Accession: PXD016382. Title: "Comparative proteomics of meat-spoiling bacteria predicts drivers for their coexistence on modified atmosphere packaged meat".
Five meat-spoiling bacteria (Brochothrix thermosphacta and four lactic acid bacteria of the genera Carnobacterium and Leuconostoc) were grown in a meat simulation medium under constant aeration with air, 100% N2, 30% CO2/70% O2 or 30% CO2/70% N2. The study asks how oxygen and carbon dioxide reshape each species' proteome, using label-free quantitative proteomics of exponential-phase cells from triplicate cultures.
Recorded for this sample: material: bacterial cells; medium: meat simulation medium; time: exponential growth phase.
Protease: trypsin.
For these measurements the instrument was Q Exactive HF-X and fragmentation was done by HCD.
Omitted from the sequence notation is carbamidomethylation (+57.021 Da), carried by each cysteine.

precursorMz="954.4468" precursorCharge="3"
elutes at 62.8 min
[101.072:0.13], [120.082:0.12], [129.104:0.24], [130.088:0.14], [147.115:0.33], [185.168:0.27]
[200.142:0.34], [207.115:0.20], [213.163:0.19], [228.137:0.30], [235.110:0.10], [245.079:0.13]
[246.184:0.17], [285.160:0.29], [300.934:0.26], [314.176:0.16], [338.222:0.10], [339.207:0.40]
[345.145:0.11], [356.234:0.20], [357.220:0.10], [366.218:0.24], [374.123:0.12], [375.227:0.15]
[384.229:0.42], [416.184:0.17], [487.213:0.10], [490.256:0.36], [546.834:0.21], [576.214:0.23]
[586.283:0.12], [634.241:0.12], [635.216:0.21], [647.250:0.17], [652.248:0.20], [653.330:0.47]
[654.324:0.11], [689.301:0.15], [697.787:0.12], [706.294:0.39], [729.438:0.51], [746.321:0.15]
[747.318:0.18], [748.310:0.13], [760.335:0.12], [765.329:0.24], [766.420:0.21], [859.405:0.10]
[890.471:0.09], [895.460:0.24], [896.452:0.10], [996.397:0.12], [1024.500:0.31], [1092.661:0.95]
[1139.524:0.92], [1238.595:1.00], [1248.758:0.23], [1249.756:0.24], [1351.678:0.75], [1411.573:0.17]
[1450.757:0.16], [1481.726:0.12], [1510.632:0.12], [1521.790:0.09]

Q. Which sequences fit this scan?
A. SFDNGMICASEQAVIVDEEIYDEVK (0.99)

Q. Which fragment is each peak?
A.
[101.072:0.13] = imm. Q, [120.082:0.12] = imm. F, [129.104:0.24] = y1-H2O+, [130.088:0.14] = y1-NH3+, [147.115:0.33] = y1+, [185.168:0.27] = internal-VI-CO
[200.142:0.34] = ?, [207.115:0.20] = a2+, [213.163:0.19] = internal-VI, [228.137:0.30] = ?, [235.110:0.10] = b2+, [245.079:0.13] = internal-DE
[246.184:0.17] = y2+, [285.160:0.29] = ?, [300.934:0.26] = ?, [314.176:0.16] = ?, [338.222:0.10] = ?, [339.207:0.40] = ?
[345.145:0.11] = internal-SEQ, [356.234:0.20] = ?, [357.220:0.10] = y3-H2O+, [366.218:0.24] = ?, [374.123:0.12] = internal-DEE, [375.227:0.15] = y3+
[384.229:0.42] = ?, [416.184:0.17] = internal-ASEQ, [487.213:0.10] = internal-DEEI, [490.256:0.36] = y4+, [546.834:0.21] = ?, [576.214:0.23] = ?
[586.283:0.12] = ?, [634.241:0.12] = b6-H2O+, [635.216:0.21] = b6-NH3+, [647.250:0.17] = ?, [652.248:0.20] = b6+, [653.330:0.47] = y5+
[654.324:0.11] = ?, [689.301:0.15] = ?, [697.787:0.12] = ?, [706.294:0.39] = ?, [729.438:0.51] = ?, [746.321:0.15] = ?
[747.318:0.18] = b7-H2O+, [748.310:0.13] = b7-NH3+, [760.335:0.12] = ?, [765.329:0.24] = b7+, [766.420:0.21] = ?, [859.405:0.10] = ?
[890.471:0.09] = ?, [895.460:0.24] = y7+, [896.452:0.10] = ?, [996.397:0.12] = b9+, [1024.500:0.31] = y8+, [1092.661:0.95] = ?
[1139.524:0.92] = y9+, [1238.595:1.00] = y10+, [1248.758:0.23] = ?, [1249.756:0.24] = ?, [1351.678:0.75] = y11+, [1411.573:0.17] = b13+
[1450.757:0.16] = y12+, [1481.726:0.12] = ?, [1510.632:0.12] = b14+, [1521.790:0.09] = y13+

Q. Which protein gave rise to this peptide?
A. Aldehyde-alcohol dehydrogenase (adhE, A0AAW9JXB7, Carnobacterium maltaromaticum), residues 252 to 276.